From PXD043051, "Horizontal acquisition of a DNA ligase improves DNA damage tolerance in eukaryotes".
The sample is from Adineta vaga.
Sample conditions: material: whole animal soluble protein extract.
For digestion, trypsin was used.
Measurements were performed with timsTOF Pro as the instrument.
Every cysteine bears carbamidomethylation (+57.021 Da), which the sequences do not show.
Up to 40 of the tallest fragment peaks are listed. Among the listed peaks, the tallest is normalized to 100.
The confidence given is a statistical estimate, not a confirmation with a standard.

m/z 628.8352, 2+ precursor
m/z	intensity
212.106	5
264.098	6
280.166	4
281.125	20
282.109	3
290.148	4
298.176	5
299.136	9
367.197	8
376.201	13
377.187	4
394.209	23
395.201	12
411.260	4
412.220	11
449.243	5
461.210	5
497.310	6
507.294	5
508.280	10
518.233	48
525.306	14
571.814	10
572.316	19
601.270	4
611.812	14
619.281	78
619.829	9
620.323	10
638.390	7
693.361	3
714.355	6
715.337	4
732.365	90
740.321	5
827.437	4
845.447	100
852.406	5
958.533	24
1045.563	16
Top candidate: NPSIILTGGNDR - confident
Formula: C52H89N17O19
Intensity explained: 85%
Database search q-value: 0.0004
Precursor neutral mass: 1255.656 Da
Order taken from the database: G9-N10, D11-R12
Interpreted peaks:
212.106	5	b2
264.098	6	none
280.166	4	PSI-H2O internal
281.125	20	b3-H2O
282.109	3	b3-NH3
290.148	4	y2
298.176	5	PSI internal
299.136	9	b3
367.197	8	none
376.201	13	none
377.187	4	none
394.209	23	b4-H2O
395.201	12	none
411.260	4	PSII internal
412.220	11	b4
449.243	5	none
461.210	5	y4
497.310	6	a5
507.294	5	b5-H2O
508.280	10	b5-NH3
518.233	48	y5
525.306	14	b5
571.814	10	y11(2+)
572.316	19	none
601.270	4	y6-H2O
611.812	14	none
619.281	78	y6
619.829	9	precursor-H2O(2+)
620.323	10	precursor-NH3(2+)
638.390	7	b6
693.361	3	none
714.355	6	y7-H2O
715.337	4	y7-NH3
732.365	90	y7
740.321	5	none
827.437	4	y8-H2O
845.447	100	y8
852.406	5	none
958.533	24	y9
1045.563	16	y10